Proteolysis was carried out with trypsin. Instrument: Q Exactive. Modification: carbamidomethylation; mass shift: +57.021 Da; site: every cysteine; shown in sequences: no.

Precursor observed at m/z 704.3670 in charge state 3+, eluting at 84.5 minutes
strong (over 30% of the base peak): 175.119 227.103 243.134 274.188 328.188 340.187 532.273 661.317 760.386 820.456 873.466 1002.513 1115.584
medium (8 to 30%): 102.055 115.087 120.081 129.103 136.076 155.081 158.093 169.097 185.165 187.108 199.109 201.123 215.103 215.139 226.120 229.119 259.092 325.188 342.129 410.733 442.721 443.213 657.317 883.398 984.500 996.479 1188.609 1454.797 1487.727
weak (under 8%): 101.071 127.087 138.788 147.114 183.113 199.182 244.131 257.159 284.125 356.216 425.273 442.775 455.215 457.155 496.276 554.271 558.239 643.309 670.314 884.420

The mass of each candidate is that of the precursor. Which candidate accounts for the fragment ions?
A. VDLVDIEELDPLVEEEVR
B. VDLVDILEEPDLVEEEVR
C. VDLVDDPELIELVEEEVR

C
b and y ions matched to peaks: 8 for A, 8 for B and 11 for C.

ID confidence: 99%
Fragment matches: 102.055 is imm. E, 158.093 is y1-NH3, 175.119 is y1, 187.108 is a2, 199.109 is int PE-CO, 201.123 is int DL-CO, 215.103 is b2, 215.139 is int EL-CO, 227.103 is int PE, 229.119 is int DL, 243.134 is int EL, 257.159 is y2-NH3, 259.092 is int EE, 274.188 is y2, 328.188 is b3, 340.187 is int PEL, 342.129 is int DPE, 356.216 is int ELI, 443.213 is int DLVD, 455.215 is int DPEL, 457.155 is int DDPE, 532.273 is y4, 643.309 is y5-H2O, 657.317 is b6, 661.317 is y5, 760.386 is y6, 873.466 is y7, 883.398 is b8, 984.500 is y8-H2O, 1002.513 is y8